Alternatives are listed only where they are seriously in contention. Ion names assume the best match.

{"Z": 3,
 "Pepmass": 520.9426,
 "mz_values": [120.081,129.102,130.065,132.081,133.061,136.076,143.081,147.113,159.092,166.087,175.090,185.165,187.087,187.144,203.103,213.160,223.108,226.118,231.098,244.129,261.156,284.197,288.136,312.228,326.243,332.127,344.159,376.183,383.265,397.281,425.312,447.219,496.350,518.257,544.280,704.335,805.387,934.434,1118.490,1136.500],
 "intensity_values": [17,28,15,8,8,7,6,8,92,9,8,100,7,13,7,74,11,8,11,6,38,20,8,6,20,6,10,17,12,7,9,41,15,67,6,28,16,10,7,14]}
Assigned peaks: 129.102 -> y1-H2O | 143.081 -> AA internal | 147.113 -> y1 | 159.092 -> imm W | 185.165 -> a2 | 203.103 -> ET-CO internal | 213.160 -> b2 | 231.098 -> ET internal | 244.129 -> y2-NH3 | 261.156 -> y2 | 284.197 -> LVA internal | 288.136 -> TW internal | 312.228 -> VLV internal | 326.243 -> b3 | 332.127 -> AME internal | 344.159 -> y6-NH3++ | 376.183 -> y3 | 383.265 -> VLVA internal | 425.312 -> b4 | 447.219 -> y4 | 496.350 -> b5 | 518.257 -> y5 | 704.335 -> y6 | 805.387 -> y7 | 934.434 -> y8 | 1118.490 -> y10-H2O | 1136.500 -> y10
Call: IVLVAMETWAADNK
How sure: 99%
Next best: none
Chemical formula: C70H113N17O21S
Precursor mass error: +2.7 ppm
Share of listed intensity explained: 84%
Cleavages seen: 12 of 13
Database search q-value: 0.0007

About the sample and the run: The sample was prepared from Mus musculus. Proteins were subjected to digestion with trypsin. Instrument used: Q Exactive.